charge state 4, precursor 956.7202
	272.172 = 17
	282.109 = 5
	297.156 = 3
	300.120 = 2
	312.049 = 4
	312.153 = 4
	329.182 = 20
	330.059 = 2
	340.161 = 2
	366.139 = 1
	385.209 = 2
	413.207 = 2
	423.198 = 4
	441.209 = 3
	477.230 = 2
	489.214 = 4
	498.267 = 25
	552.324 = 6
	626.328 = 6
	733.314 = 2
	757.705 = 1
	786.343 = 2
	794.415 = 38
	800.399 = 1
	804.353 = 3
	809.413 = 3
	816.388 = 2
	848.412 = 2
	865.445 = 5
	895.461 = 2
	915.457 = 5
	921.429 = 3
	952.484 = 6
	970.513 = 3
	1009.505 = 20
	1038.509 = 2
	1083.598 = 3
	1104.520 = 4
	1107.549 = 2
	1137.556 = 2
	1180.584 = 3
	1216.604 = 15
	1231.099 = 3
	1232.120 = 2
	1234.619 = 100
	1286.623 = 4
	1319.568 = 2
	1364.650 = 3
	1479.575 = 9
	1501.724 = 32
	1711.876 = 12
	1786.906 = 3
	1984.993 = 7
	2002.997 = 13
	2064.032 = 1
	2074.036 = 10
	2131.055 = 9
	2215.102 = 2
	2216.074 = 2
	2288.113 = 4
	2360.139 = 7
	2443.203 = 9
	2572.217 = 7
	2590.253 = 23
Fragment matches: 272.172 (y_2), 498.267 (y_4), 626.328 (y_5), 794.415 (y_7), 895.461 (y_8), 952.484 (y_9), 1009.505 (y_10), 1137.556 (y_11), 1234.619 (y_12), 1104.520 (y_23^2), 552.324 (b_5), 970.513 (b_9), 1083.598 (b_10), 865.445 (b_17^2), 1786.906 (b_18), 2002.997 (b_20), 2074.036 (b_21), 2131.055 (b_22), 2360.139 (b_25), 1180.584 (b_25^2), 1231.099 (b_26^2), 2590.253 (b_27), 1216.604 (y_12-H2O), 800.399 (b_16-NH3^2), 1711.876 (b_17-H2O), 1984.993 (b_20-H2O), 2215.102 (b_23-NH3), 1107.549 (b_23-H2O^2), 2443.203 (b_26-H2O), 2572.217 (b_27-H2O), 1286.623 (b_27-H2O^2), 297.156 (int(PAQ)), 340.161 (int(PQGG)), 441.209 (int(PQGGT))
Best match: (+57.02)-LGPARPPSHLSGSQSSLGSEAGTGATEPQGGTPAQPEPR (prob. 70%)
Observed mass: 3822.852 Da

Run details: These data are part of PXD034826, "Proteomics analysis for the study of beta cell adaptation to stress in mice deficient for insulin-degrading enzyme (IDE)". The sample was obtained from Mus musculus. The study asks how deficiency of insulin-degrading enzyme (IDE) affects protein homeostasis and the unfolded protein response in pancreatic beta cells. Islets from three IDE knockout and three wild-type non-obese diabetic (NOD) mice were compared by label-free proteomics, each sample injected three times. Recorded for this sample: strain: NOD; material: pancreatic islets. Digestion: trypsin. The mass spectrometer used for acquisition was timsTOF. These are deconvoluted peaks, so an ion of higher charge, the precursor included, can appear at its 1+ m/z.